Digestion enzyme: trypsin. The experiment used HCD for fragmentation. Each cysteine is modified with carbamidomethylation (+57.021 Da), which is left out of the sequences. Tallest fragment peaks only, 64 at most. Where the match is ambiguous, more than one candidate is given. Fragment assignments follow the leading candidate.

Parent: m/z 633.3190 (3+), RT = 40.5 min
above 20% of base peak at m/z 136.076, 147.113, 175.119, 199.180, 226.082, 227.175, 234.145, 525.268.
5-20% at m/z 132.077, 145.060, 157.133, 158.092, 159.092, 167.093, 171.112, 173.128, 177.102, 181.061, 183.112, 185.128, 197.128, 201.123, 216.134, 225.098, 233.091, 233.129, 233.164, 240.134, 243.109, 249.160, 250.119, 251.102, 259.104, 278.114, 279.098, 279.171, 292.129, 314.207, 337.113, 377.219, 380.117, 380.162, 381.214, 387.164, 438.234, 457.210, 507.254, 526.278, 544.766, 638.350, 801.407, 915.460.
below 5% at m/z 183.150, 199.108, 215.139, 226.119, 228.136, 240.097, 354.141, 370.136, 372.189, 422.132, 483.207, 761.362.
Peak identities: y1 (147.113), y2 (234.145), y3 (381.214), y4 (438.234), y5 (525.268), y6 (638.350), y7 (801.407), y8 (915.460), b2 (227.175), b3 (314.207), y2-H2O (216.134), y5-H2O (507.254), a2 (199.180), internal SG (145.060), internal LS-CO (173.128), internal LS-H2O (183.112), internal LS (201.123), internal NQ (243.109), internal NY-CO (250.119), internal SGN (259.104), internal NY (278.114), internal SGF (292.129), internal LSGN (372.189), internal SGNQ (387.164), imm. Y (136.076)
Peptide: LLSGNQNQQNYLSGFSK [99%]
Precursor error: +1.1 ppm
Share of listed intensity explained: 63%
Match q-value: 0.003
Cleavage: one end was not made by the enzyme